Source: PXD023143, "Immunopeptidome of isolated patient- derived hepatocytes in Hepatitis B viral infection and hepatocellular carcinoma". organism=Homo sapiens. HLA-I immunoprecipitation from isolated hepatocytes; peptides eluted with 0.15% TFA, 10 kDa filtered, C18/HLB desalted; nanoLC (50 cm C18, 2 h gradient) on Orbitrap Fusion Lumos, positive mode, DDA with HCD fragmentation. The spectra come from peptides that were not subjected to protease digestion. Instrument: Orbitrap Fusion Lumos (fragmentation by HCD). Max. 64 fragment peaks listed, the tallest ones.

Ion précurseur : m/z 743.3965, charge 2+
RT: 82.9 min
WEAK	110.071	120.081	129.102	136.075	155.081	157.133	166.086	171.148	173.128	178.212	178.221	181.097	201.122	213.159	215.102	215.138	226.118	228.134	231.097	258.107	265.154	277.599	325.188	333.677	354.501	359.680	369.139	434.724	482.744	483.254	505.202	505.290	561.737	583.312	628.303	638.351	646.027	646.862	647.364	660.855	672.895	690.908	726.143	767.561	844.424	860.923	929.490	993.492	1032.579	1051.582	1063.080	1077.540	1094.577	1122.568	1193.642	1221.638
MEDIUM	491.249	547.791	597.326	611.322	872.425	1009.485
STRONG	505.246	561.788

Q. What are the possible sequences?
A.
- [Acetyl]-ATEQRPFHLVVF [0.99]

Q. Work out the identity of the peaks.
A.
505.246 → b8 2+
561.788 → b9 2+
611.322 → b10 2+
1009.485 → b8
872.425 → b7
110.071 → immonium H
120.081 → immonium F
660.855 → b11 2+
628.303 → b5
1122.568 → b9
265.154 → y2
1221.638 → b10
1094.577 → a9
166.086 → y1
1193.642 → a10
215.102 → b2
213.159 → internal LV
258.107 → internal EQ
231.097 → internal TE

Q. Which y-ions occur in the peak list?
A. y1 and y2.

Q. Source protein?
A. Saccharopine dehydrogenase-like oxidoreductase (SCCPDH, Q8NBX0), residues 2 to 13.